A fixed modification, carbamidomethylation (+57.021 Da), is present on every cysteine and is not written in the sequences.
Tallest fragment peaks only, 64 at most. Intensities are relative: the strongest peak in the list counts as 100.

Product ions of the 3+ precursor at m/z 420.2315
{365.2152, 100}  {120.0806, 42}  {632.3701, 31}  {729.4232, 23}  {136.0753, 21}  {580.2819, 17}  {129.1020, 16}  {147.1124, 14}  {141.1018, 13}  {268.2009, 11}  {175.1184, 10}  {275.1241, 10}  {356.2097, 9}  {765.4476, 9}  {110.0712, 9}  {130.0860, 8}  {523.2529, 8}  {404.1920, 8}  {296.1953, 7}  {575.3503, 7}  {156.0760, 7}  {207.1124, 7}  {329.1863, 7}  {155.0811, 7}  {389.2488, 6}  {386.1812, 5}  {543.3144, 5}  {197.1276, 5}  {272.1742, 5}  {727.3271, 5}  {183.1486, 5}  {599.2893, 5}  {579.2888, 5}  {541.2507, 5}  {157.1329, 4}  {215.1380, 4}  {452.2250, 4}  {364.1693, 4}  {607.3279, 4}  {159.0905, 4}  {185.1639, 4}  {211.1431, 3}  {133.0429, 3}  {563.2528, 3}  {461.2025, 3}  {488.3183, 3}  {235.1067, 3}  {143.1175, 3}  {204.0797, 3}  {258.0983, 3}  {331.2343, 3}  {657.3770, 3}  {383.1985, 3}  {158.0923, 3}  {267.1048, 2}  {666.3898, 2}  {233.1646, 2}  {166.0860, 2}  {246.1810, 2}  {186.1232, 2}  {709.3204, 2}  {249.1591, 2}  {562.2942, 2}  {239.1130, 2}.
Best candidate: KKEESPNGLTR
Est. probability: 90%
PTMs: none
Elemental formula: C52H91N17O19
Theoretical neutral mass: 1257.6677 Da
Precursor mass error: +3.9 ppm
Matched intensity: 8%
Bonds covered: 4 of 10
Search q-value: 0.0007
Residues the ladder does not order: E3-S5, P6-G8, L9-T10
Peak labels:
- b2²⁺, 129.1020
- y1-NH3, 158.0923
- y1, 175.1184
- y3-H2O²⁺, 186.1232
- y6²⁺, 329.1863
- y3, 389.2488

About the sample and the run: In terms of species, the sample is from Arabidopsis thaliana. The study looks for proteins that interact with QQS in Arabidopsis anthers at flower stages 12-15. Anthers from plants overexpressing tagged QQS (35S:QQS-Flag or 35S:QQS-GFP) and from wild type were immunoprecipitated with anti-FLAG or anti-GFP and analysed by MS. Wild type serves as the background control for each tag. Experimental condition: material: anthers; time: flower stage 12-15; genotype: QQS overexpression (35S:QQS-GFP); extract: anti-GFP immunoprecipitation. The proteins were cleaved with trypsin. Instrument: LTQ; fragmentation: HCD.